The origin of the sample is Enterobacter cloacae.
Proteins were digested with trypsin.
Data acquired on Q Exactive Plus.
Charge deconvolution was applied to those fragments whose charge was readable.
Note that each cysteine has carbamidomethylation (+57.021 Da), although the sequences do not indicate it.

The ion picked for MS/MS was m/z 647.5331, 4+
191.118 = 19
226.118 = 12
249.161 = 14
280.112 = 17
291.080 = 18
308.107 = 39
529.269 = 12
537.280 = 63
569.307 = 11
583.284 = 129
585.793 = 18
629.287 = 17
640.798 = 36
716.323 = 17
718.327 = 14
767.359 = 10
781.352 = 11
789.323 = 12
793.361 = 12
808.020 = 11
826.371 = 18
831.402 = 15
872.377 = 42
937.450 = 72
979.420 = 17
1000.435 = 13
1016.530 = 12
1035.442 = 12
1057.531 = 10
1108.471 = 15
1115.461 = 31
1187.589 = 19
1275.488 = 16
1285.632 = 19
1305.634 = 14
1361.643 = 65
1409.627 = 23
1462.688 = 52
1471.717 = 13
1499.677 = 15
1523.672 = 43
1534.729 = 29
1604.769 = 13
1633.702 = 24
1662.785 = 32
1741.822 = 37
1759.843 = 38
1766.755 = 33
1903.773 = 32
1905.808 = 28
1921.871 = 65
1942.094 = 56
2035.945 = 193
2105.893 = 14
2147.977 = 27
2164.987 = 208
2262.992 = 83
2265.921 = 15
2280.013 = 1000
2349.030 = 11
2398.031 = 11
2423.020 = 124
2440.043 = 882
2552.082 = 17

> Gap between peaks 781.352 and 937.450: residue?
The distance between the peaks is 156.098, which fits the residue mass of arginine (R), 156.101.

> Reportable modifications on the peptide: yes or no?
No, none.

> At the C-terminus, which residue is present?
Arginine, i.e. R.

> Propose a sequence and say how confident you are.
FCDELRDQNEDIDREDYAQR (99%)

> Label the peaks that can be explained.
{"2280.013": "y18", "2440.043": "y19", "2164.987": "y17", "2035.945": "y16", "583.284": "y9²⁺", "2423.020": "y19-NH3", "2262.992": "y18-NH3", "937.450": "y7", "537.280": "y4", "1523.672": "y12", "308.107": "b2", "640.798": "y10²⁺", "1766.755": "y14", "2147.977": "y17-NH3", "1409.627": "y11", "826.371": "y13²⁺", "280.112": "a2", "1035.442": "y8-NH3", "781.352": "y6"}

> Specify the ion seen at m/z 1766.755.
The peak at m/z 1766.755 comes from y14, that is, the last 14 residues (DQNEDIDREDYAQR), charge 1+.